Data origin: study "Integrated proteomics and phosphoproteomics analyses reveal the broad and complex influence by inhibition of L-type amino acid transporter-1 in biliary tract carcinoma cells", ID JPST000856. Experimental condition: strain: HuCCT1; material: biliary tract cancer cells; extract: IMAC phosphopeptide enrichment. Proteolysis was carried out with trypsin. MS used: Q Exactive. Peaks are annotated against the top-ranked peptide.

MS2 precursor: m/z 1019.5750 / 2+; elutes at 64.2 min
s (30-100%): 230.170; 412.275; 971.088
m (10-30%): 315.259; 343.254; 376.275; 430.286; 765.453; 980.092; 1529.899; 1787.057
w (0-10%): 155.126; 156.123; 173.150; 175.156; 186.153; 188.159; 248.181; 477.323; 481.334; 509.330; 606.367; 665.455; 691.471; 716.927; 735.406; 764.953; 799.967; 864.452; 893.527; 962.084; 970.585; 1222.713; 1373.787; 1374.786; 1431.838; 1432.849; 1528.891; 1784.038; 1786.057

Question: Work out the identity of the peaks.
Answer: y1 = 376.275 | y2 = 477.323 | y3 = 606.367 | y4 = 735.406 | y5 = 864.452 | y8 = 1431.838 | y9 = 1528.891 | y9^2 = 764.953 | b1 = 343.254 | b2-H3PO4 = 412.275 | b3-H3PO4 = 509.330 | a1 = 315.259 | precursor-H3PO4^2 = 970.585 | int(PPIK(tmt)) = 665.455 | whole tag = 230.170 | y8 iso1 = 1432.849

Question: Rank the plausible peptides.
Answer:
#1 (tmt)-IS(ph)PPIK(tmt)EEETK(tmt) (0.99)

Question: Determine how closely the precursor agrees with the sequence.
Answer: Calculation gives m/z 1019.5757, hence an error of -0.6 ppm.

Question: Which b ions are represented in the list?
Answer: b1.